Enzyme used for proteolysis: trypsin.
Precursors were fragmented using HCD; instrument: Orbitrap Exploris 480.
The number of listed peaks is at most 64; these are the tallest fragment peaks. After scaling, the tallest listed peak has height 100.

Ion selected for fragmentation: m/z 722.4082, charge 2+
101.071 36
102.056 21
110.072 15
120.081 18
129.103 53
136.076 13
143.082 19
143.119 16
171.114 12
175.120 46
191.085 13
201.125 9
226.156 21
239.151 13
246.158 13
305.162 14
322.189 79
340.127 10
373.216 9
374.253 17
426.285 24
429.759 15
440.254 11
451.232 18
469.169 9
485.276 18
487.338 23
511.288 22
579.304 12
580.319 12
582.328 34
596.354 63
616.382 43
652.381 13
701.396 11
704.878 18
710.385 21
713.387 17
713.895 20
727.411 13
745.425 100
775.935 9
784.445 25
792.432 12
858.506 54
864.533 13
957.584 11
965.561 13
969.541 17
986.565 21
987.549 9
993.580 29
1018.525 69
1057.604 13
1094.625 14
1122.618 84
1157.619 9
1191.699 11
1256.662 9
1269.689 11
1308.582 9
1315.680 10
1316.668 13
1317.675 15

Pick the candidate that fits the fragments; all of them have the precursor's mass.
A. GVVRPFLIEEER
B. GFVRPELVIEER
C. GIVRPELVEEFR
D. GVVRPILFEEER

C, sequence GIVRPELVEEFR.

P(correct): 99%
Marked peaks: 102.06 = imm(E), 120.08 = imm(F), 143.12 = a2, 171.11 = b2, 175.12 = y1, 305.16 = y2-NH3, 322.19 = y2, 426.29 = b4, 451.23 = y3, 579.30 = y9-NH3^2+, 652.38 = b6, 713.90 = precursor-NH3^2+, 792.43 = y6, 864.53 = b8, 993.58 = b9, 1018.53 = y8, 1094.63 = a10, 1122.62 = b10, 1256.66 = y10-NH3, 1269.69 = b11